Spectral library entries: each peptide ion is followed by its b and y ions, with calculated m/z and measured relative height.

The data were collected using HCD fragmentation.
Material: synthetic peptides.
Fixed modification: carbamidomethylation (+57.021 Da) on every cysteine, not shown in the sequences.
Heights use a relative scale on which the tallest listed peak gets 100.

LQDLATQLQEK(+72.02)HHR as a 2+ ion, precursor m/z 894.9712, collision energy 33
175.119	41	y1
242.150	44	b2
312.178	51	y2
357.177	100	b3
449.237	33	y3
470.261	12	b4
541.298	4	b5
624.826	13	y9^2
642.346	3	b6
649.353	33	y4
660.344	7	y10^2
716.886	14	y11^2
770.404	5	b7
774.400	13	y12^2
778.395	29	y5
838.429	7	y13^2
906.454	54	y6
1019.538	50	y7
1147.597	46	y8
1248.644	79	y9
1319.682	57	y10
1432.766	11	y11
1547.792	34	y12

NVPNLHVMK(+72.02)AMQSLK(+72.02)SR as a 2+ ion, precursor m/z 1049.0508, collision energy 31
175.119	12	y1
214.119	8	b2
262.151	10	y2
311.171	2	b3
425.214	2	b4
538.298	6	b5
654.334	1	b11^2
662.383	9	y5
675.357	18	b6
718.363	1	b12^2
774.426	12	b7
780.405	11	y12^2
790.442	8	y6
818.421	2	b14^2
893.969	2	y14^2
905.466	8	b8
921.482	12	y7
942.495	100	y15^2
992.029	2	y16^2
992.519	17	y8
1105.582	5	b9
1176.619	1	b10
1192.635	14	y9
1307.660	1	b11
1323.676	27	y10
1422.744	20	y11
1435.719	1	b12
1559.803	12	y12
1672.887	3	y13
1786.930	2	y14
1883.983	7	y15

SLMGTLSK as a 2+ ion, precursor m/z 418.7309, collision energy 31
147.113	11	y1
201.123	42	b2
234.145	17	y2
318.673	2	y6^2
332.164	1	b3
347.229	5	y3
389.185	1	b4
448.277	3	y4
490.233	5	b5
505.298	36	y5
603.317	1	b6
636.339	100	y6
749.423	2	y7

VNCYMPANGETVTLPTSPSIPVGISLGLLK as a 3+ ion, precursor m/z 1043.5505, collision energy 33
147.113	32	y1
214.119	23	b2
260.197	10	y2
374.149	26	b3
498.826	9	y10^2
537.213	16	b4
630.419	24	y6
668.253	17	b5
800.524	22	y8
996.645	100	y10
1293.814	44	y13
1578.947	48	y16

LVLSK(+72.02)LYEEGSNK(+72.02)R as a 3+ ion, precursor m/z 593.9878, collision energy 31
175.119	43	y1
213.160	56	b2
288.659	10	y4^2
307.200	10	b5^2
326.244	9	b3
363.742	1	b6^2
375.235	7	y2
381.691	2	y6^2
413.276	10	b4
445.273	2	b7^2
446.212	2	y7^2
489.278	26	y3
576.310	62	y4
613.392	15	b5
633.331	100	y5
646.343	5	b11^2
726.476	12	b6
762.374	55	y6
784.402	3	y12^2
803.422	5	b13^2
889.539	4	b7
891.417	43	y7
1018.582	2	b8
1054.480	20	y8
1167.564	6	y9
1454.712	1	y11

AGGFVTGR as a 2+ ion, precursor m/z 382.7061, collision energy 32
129.066	35	b2
175.119	12	y1
186.087	18	b3
216.632	3	y4^2
232.140	11	y2
290.166	6	y5^2
318.677	1	y6^2
333.188	77	y3
432.224	1	b5
432.257	100	y4
533.272	1	b6
579.325	20	y5
590.293	1	b7
636.346	38	y6
693.368	38	y7

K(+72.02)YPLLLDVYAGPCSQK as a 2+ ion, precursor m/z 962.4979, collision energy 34
147.113	31	y1
275.171	11	y2
362.203	30	y3
364.187	60	b2
461.239	32	b3
574.324	18	b4
676.308	100	y6
687.408	16	b5